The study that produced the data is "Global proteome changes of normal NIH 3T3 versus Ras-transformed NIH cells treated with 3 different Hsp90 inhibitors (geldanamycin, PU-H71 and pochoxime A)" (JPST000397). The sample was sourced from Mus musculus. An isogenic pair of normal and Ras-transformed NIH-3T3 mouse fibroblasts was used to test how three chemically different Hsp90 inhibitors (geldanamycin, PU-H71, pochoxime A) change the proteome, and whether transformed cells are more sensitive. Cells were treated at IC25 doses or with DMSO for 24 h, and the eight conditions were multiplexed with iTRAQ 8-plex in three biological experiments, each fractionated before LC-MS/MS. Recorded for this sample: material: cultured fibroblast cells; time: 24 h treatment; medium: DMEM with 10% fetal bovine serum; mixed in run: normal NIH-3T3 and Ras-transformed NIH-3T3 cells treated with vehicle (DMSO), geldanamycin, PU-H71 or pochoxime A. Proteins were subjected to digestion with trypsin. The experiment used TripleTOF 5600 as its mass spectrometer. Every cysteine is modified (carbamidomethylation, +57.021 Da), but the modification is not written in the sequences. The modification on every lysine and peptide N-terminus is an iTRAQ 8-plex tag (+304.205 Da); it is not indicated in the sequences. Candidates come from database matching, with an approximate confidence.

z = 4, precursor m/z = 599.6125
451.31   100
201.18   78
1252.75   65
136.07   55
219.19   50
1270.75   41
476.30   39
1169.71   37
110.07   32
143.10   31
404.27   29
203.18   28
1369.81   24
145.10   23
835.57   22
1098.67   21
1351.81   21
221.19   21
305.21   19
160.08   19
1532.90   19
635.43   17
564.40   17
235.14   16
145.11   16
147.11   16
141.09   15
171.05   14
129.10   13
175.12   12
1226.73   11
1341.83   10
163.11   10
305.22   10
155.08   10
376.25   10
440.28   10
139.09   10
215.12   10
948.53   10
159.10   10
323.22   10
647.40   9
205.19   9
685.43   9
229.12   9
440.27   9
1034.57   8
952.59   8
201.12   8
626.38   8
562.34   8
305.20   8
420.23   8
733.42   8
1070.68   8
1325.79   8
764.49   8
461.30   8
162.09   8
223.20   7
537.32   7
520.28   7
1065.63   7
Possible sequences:
* VKDFATVYVEAIK - 0.99
Modifications: only the fixed ones; Precursor mass error: -3.4 ppm; Intensity explained: 39%; Cleavages seen: 11 of 12; Protein: Apolipoprotein A-I (APOA1, P15497); Residues: 34-46; Organism: Bos taurus; Precursor neutral mass: 2394.421 Da; Order taken from the database: K2-D3
Matched peaks: y1 (451.31) | b6-H2O (1252.75) | b6 (1270.75) | b3++ (476.30) | b5 (1169.71) | b1 (404.27) | b7 (1369.81) | b4 (1098.67) | b7-H2O (1351.81) | b8 (1532.90) | y3 (635.43) | y2 (564.40) | y8 (1226.73) | a7 (1341.83) | a4 (1070.68) | y4 (764.49)